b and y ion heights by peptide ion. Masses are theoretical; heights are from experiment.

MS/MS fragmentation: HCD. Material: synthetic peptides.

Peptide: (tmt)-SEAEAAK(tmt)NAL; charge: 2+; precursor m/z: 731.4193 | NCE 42
317.202;43 "b(1)"
446.245;71 "b(2)"
517.282;34 "b(3)"
573.332;26 "b(7)²⁺"
630.353;45 "b(8)²⁺"
646.325;100 "b(4)"
665.872;10 "b(9)²⁺"
674.440;30 "y(4)"
717.362;74 "b(5)"
745.477;22 "y(5)"
788.399;54 "b(6)"
816.514;25 "y(6)"
945.557;11 "y(7)"
1016.594;16 "y(8)"
1145.636;9 "y(9)"

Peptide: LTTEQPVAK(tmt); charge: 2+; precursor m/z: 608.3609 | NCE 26
215.139;8 "b(2)"
322.221;6 "y(4)²⁺"
376.276;9 "y(1)"
386.250;4 "y(5)²⁺"
445.229;6 "b(4)"
447.313;12 "y(2)"
501.295;2 "y(7)²⁺"
546.381;4 "y(3)"
573.288;15 "b(5)"
643.434;100 "y(4)"
670.341;1 "b(6)"
771.493;9 "y(5)"
900.535;4 "y(6)"
1001.583;2 "y(7)"

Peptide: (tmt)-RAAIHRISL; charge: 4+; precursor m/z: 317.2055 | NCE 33
110.071;63 "immonium H"
132.102;21 "y(1)"
193.639;16 "b(1)²⁺"
219.134;15 "y(2)"
229.158;12 "b(2)²⁺"
260.168;11 "b(5)³⁺"
264.676;38 "b(3)²⁺"
312.201;100 "b(6)³⁺"
313.193;4 "y(5)²⁺"
321.218;31 "b(4)²⁺"
349.896;12 "b(7)³⁺"
378.907;13 "b(8)³⁺"
386.271;2 "b(1)"
389.748;36 "b(5)²⁺"
457.308;2 "b(2)"
467.798;4 "b(6)²⁺"
488.319;16 "y(4)"
528.346;8 "b(3)"
625.378;7 "y(5)"
641.430;8 "b(4)"
778.489;2 "b(5)"

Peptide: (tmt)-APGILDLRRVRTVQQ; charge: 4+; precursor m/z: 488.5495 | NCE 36
147.076;15 "y(1)"
301.207;25 "b(1)"
385.907;100 "y(9)³⁺"
398.260;1 "b(2)"
407.926;3 "b(9)³⁺"
455.282;40 "b(3)"
461.944;3 "y(11)³⁺"
492.982;2 "b(11)³⁺"
533.335;2 "b(8)²⁺"
550.997;12 "y(14)³⁺"
559.688;6 "b(13)³⁺"
568.366;13 "b(4)"
578.357;4 "y(9)²⁺"
602.374;9 "b(14)³⁺"
635.871;3 "y(10)²⁺"
681.450;1 "b(5)"
692.413;2 "y(11)²⁺"
796.477;21 "b(6)"
825.992;1 "y(14)²⁺"

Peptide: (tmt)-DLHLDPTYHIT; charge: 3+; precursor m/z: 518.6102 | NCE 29
120.066;1 "y(1)"
233.150;10 "y(2)"
298.174;44 "b(3)²⁺"
345.197;16 "b(1)"
354.716;8 "b(4)²⁺"
366.190;10 "y(6)²⁺"
370.208;8 "y(3)"
412.229;100 "b(5)²⁺"
458.281;21 "b(2)"
460.756;3 "b(6)²⁺"
511.279;23 "b(7)²⁺"
533.272;3 "y(4)"
548.775;1 "y(9)²⁺"
592.811;31 "b(8)²⁺"
595.340;23 "b(3)"
605.317;3 "y(10)²⁺"
634.320;2 "y(5)"
661.341;28 "b(9)²⁺"
708.424;3 "b(4)"
731.372;21 "y(6)"
823.451;14 "b(5)"
846.399;6 "y(7)"
959.483;3 "y(8)"
1184.615;6 "b(8)"

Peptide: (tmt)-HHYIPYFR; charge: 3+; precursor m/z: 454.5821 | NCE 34
175.119;14 "y(1)"
252.648;56 "b(2)²⁺"
291.655;12 "y(4)²⁺"
322.187;5 "y(2)"
334.179;41 "b(3)²⁺"
367.229;50 "b(1)"
390.721;4 "b(4)²⁺"
485.251;9 "y(3)"
498.259;2 "y(7)²⁺"
504.288;66 "b(2)"
582.303;100 "y(4)"
667.351;10 "b(3)"
695.388;14 "y(5)"
780.435;2 "b(4)"
858.451;6 "y(6)"

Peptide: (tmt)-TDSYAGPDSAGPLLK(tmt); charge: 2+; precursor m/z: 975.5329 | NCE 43
331.218;24 "b(1)"
376.276;71 "y(1)"
446.245;100 "b(2)"
489.360;26 "y(2)"
533.277;44 "b(3)"
602.444;3 "y(3)"
696.340;30 "b(4)"
699.497;12 "y(4)"
756.518;13 "y(5)"
767.377;20 "b(5)"
824.399;14 "b(6)"
827.555;3 "y(6)"
914.587;4 "y(7)"
1036.479;9 "b(8)"
1123.510;3 "b(9)"
1126.667;1 "y(9)"
1183.688;1 "y(10)"
1194.548;1 "b(10)"
1251.569;2 "b(11)"

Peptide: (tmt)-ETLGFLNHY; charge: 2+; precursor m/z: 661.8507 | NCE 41
182.081;2 "y(1)"
319.140;21 "y(2)"
359.213;26 "b(1)"
433.183;3 "y(3)"
460.260;33 "b(2)"
573.345;25 "b(3)"
630.366;100 "b(4)"
777.434;69 "b(5)"
890.518;17 "b(6)"
1004.561;17 "b(7)"

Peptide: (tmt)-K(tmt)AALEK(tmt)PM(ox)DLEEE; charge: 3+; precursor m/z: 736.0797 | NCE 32
148.060;25 "y(1)"
277.103;10 "y(2)"
294.218;14 "b(1)²⁺"
329.736;17 "b(2)²⁺"
365.255;43 "b(3)²⁺"
406.146;2 "y(3)"
421.797;27 "b(4)²⁺"
486.318;33 "b(5)²⁺"
587.428;6 "b(1)"
658.465;3 "b(2)"
664.947;100 "b(6)²⁺"
713.473;2 "b(7)²⁺"
729.502;5 "b(3)"
786.991;3 "b(8)²⁺"
842.586;3 "b(4)"
844.505;11 "b(9)²⁺"
878.345;8 "y(7)"
901.047;5 "b(10)²⁺"
965.568;8 "b(11)²⁺"
971.629;6 "b(5)"
1030.089;2 "b(12)²⁺"
1235.603;2 "y(8)"

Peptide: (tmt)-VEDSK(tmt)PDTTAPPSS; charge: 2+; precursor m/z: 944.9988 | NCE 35
193.082;2 "y(2)"
290.135;25 "y(3)"
329.239;6 "b(1)"
387.187;100 "y(4)"
458.225;2 "y(5)"
458.281;4 "b(2)"
573.308;19 "b(3)"
615.332;50 "y(10)²⁺"
660.340;2 "b(4)"
665.866;9 "b(8)²⁺"
716.390;32 "b(9)²⁺"
751.909;42 "b(10)²⁺"
800.435;8 "b(11)²⁺"
872.400;1 "y(9)"
892.478;2 "b(13)²⁺"
1017.598;12 "b(5)"
1229.657;7 "y(10)"
1316.690;2 "y(11)"
1330.725;3 "b(8)"
1431.773;6 "b(9)"
1502.810;10 "b(10)"

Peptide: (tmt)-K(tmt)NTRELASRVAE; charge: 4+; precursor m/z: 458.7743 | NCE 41
148.060;75 "y(1)"
219.098;35 "y(2)"
294.218;13 "b(1)²⁺"
320.211;42 "b(4)³⁺"
351.239;54 "b(2)²⁺"
363.226;19 "b(5)³⁺"
400.920;11 "b(6)³⁺"
401.763;51 "b(3)²⁺"
424.599;19 "b(7)³⁺"
453.610;48 "b(8)³⁺"
515.786;10 "y(9)²⁺"
561.299;61 "y(5)"
623.331;17 "y(11)²⁺"
632.336;100 "y(6)"
636.395;15 "b(7)²⁺"
679.911;25 "b(8)²⁺"
745.420;47 "y(7)"
874.463;35 "y(8)"

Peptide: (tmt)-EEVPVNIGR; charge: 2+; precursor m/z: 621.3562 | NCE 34
175.119;45 "y(1)"
232.140;9 "y(2)"
328.198;11 "y(6)²⁺"
345.224;8 "y(3)"
359.213;37 "b(1)"
459.267;6 "y(4)"
488.255;73 "b(2)"
558.336;3 "y(5)"
587.324;100 "b(3)"
655.389;53 "y(6)"
684.377;5 "b(4)"
754.457;27 "y(7)"
783.445;21 "b(5)"
883.500;20 "y(8)"
897.488;28 "b(6)"
1010.572;7 "b(7)"
1067.593;11 "b(8)"

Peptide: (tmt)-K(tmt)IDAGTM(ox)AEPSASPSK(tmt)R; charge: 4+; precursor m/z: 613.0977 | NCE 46
175.119;25 "y(1)"
266.692;2 "y(2)²⁺"
294.218;13 "b(1)²⁺"
350.760;5 "b(2)²⁺"
358.734;12 "y(4)²⁺"
402.250;6 "y(5)²⁺"
408.273;100 "b(3)²⁺"
437.769;6 "y(6)²⁺"
443.792;10 "b(4)²⁺"
472.302;25 "b(5)²⁺"
481.285;6 "y(7)²⁺"
522.826;45 "b(6)²⁺"
529.811;74 "y(8)²⁺"
587.428;7 "b(1)"
594.333;6 "y(9)²⁺"
596.344;8 "b(7)²⁺"
619.409;2 "y(3)"
629.851;7 "y(10)²⁺"
631.863;3 "b(8)²⁺"
696.384;2 "b(9)²⁺"
716.462;13 "y(4)"
803.494;10 "y(5)"
815.539;10 "b(3)"
867.461;2 "b(13)²⁺"
874.531;7 "y(6)"
943.598;6 "b(5)"
961.563;11 "y(7)"
1044.645;4 "b(6)"
1058.616;34 "y(8)"
1187.658;3 "y(9)"
1258.695;3 "y(10)"